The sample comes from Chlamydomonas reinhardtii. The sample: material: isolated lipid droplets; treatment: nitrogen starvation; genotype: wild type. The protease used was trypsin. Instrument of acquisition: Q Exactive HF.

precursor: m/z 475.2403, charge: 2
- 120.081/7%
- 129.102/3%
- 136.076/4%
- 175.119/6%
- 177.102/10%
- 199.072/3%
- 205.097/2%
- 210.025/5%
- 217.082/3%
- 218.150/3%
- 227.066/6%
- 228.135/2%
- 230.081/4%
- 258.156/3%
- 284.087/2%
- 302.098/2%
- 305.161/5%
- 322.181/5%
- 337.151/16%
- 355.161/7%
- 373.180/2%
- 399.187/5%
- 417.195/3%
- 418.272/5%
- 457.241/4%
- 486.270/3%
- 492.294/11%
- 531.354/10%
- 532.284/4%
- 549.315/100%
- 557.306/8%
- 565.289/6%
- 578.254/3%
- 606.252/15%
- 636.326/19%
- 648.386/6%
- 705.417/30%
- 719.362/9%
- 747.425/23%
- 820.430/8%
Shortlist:
1) EDGVGGLFR 99%
Modified residues: none | Chemical formula: C41H64N12O14 | Calculated monoisotopic mass: 948.4665 Da | Mass error: -0.5 ppm | Share of listed intensity explained: 53% | Backbone bonds with an ion: 7 of 8 | From protein: Mitochondrial substrate carrier protein (CHLRE_16g672650v5, A0A2K3CVN0) | Location: 136-144
Ion assignments: [(175.119, "y(1)"), (322.181, "y(2)"), (492.294, "y(4)"), (549.315, "y(5)"), (648.386, "y(6)"), (705.417, "y(7)"), (820.430, "y(8)"), (302.098, "b(3)"), (305.161, "y(2)-NH3"), (532.284, "y(5)-NH3"), (227.066, "b(2)-H2O"), (284.087, "b(3)-H2O"), (217.082, "a(2)"), (228.135, "GGL internal"), (120.081, "F immonium")]